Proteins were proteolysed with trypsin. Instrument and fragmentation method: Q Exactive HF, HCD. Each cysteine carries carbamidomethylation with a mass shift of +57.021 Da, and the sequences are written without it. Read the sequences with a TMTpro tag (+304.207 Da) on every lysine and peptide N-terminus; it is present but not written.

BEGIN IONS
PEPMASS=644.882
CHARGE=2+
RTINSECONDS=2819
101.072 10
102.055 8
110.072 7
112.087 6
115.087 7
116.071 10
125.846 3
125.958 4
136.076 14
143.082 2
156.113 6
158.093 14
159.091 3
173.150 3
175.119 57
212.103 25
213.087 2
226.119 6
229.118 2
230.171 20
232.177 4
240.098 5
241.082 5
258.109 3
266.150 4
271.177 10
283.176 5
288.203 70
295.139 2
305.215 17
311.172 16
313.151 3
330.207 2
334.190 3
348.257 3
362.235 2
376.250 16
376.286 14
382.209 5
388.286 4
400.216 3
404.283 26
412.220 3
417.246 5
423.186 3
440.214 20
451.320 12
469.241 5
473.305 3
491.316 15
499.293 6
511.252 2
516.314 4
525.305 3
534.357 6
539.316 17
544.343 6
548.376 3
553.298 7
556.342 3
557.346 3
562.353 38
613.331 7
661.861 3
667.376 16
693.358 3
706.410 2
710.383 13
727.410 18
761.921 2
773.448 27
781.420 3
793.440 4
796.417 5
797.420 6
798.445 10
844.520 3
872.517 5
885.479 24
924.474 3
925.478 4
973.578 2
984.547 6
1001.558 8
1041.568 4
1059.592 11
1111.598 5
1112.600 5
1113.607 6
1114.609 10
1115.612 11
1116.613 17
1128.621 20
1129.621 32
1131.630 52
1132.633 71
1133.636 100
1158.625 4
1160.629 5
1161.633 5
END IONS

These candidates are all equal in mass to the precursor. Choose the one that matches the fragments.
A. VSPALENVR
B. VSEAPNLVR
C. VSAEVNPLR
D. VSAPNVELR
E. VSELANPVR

The answer is D. b and y ions matched in the spectrum: 5 for A, 5 for B, 10 for C, 13 for D and 5 for E.

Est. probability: 99%
Ions assigned: 288.203 = y(2); 175.119 = y(1); 562.353 = b(3); 773.448 = b(5); 404.283 = b(1); 885.479 = y(8); 440.214 = PNVE internal; 727.410 = y(6); 305.215 = cleaved tag; 311.172 = PNV internal; 491.316 = b(2); 376.286 = a(1); 158.093 = y(1)-NH3; 710.383 = y(6)-NH3; 798.445 = y(7); 271.177 = y(2)-NH3; 102.055 = imm E; 1001.558 = b(7); 553.298 = PNVEL internal; 613.331 = y(5)-NH3; 544.343 = b(3)-H2O; 112.087 = imm R-NH3; 534.357 = a(3); 872.517 = b(6); 382.209 = APNV internal; 417.246 = y(3); 516.314 = y(4); 781.420 = y(7)-NH3; 844.520 = a(6); 473.305 = b(2)-H2O; 400.216 = y(3)-NH3